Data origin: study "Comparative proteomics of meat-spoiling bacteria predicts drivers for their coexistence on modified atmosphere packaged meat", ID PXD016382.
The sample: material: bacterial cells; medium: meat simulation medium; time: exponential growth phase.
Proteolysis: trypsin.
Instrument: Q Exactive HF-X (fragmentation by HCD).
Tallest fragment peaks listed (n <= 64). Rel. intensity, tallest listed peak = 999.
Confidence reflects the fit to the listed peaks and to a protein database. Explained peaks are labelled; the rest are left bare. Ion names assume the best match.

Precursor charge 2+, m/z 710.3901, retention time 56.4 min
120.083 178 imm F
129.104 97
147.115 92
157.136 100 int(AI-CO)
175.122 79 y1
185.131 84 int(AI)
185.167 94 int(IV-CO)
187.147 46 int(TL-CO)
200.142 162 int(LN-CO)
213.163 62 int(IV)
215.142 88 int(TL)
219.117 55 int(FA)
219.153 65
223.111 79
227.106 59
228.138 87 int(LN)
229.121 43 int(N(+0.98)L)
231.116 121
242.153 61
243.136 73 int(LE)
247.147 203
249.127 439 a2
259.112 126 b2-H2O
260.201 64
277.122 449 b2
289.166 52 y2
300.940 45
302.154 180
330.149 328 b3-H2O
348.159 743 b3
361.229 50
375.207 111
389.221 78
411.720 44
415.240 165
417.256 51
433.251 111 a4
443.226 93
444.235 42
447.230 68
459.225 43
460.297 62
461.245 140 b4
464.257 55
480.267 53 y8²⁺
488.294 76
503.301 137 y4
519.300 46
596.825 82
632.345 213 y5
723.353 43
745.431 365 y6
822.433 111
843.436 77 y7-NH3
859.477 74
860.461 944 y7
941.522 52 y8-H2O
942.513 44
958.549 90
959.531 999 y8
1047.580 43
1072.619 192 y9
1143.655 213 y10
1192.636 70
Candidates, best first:
  EFAIVN(+0.98)LETLNR | 99%
Elemental formula: C63H102N16O21; Calculated mass: 1418.7405 Da; Mass error: +17.7 ppm; Explained intensity: 72%; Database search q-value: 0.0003; Source protein: Large ribosomal subunit protein uL15 (rplO, A0A2R7ZUT6); Residues whose order the peaks leave open: E1-F2, T9-L10